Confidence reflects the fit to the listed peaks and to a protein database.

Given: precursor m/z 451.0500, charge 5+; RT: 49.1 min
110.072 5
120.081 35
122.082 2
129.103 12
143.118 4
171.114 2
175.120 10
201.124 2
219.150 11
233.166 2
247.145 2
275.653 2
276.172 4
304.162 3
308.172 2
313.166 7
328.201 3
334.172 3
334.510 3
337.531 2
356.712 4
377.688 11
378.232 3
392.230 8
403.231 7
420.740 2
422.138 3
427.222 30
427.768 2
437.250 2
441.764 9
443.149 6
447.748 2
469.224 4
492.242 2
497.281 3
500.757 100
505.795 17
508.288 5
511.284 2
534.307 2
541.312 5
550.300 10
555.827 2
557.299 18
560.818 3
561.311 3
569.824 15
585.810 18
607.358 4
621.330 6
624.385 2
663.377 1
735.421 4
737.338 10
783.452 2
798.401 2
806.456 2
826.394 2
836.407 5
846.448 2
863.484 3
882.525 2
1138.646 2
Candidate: FKSIVHAVQAGIFVERMYR
Certainty: near certain
PTMs: none | Molecular formula: C104H163N29O25S | Bond coverage: 13 of 18 | Neutral mass: 2250.214 Da | Order taken from the database: F1-K2, S3-H6, M17-Y18
Peak annotations: 110.072 = imm. H, 120.081 = imm. F, 143.118 = internal-AV-CO, 171.114 = internal-AV, 175.120 = y1, 201.124 = internal-SI, 219.150 = internal-FV-CO, 247.145 = internal-FV, 276.172 = b2, 308.172 = internal-VHA, 313.166 = y4^2+, 334.172 = y7^3+, 337.531 = b9^3+, 356.712 = b6^2+, 377.688 = y5^2+, 392.230 = b7^2+, 427.222 = y6^2+, 437.250 = internal-SIVH, 441.764 = b8^2+, 469.224 = y3, 492.242 = y7-NH3^2+, 497.281 = b9-NH3^2+, 500.757 = y7^2+, 505.795 = b9^2+, 541.312 = b10^2+, 557.299 = y8^2+, 560.818 = b11-H2O^2+, 561.311 = b11-NH3^2+, 569.824 = b11^2+, 585.810 = y9^2+, 621.330 = y10^2+, 737.338 = y5-NH3, 783.452 = b7, 836.407 = y6-NH3, 882.525 = b8, 1138.646 = b11

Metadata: Sample species: Homo sapiens. Peptides were produced with trypsin as the protease. Fragment ions were generated by HCD.